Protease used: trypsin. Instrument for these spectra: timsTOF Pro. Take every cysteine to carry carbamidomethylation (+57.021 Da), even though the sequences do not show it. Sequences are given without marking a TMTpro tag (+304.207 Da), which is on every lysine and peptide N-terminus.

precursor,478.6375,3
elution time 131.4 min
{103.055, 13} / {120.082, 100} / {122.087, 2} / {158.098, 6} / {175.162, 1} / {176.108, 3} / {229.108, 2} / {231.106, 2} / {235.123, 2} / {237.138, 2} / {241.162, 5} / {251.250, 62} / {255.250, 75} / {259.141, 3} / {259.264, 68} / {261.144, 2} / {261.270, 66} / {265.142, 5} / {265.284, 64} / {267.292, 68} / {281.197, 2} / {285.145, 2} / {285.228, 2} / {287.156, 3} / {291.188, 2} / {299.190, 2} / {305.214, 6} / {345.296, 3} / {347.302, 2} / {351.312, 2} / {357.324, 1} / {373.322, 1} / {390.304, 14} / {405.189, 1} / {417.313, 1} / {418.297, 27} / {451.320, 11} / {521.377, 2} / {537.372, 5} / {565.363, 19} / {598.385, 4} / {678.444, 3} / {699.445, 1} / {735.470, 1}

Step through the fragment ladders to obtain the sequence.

With m/z 478.6375 and charge 3+, the precursor has a neutral mass of 1432.891 Da.

We read the y series from the C-terminus, starting from water plus a proton (19.018):
y1 451.320: +432.302 = K(+304.21)
y2 598.385: +147.065 = F
y3 699.445: +101.060 = T
Remainder from the last y ion to MH+: 734.45 = unidentified residues

We read the b series from the N-terminus, starting from a proton (1.007):
b1 418.297: +417.290 = L/I with the terminal +304.21
b2 565.363: +147.066 = F
b3 678.444: +113.081 = L/I
b4 735.470: +57.026 = G
Gap between the last b ion and the whole peptide (MH+, less water): 680.42 = unidentified residues

The peptide IFIGTFK is the match, with a theoretical mass of 1432.894 Da. The steps do not tell L from I, so the letters chosen there are not shown by the ladders.

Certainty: 99%
Fragment ions:
- 120.082: F immonium
- 291.188: y2-NH3^2
- 305.214: whole tag
- 390.304: a1
- 418.297: b1
- 451.320: y1
- 537.372: a2
- 565.363: b2
- 598.385: y2
- 678.444: b3
- 699.445: y3
- 735.470: b4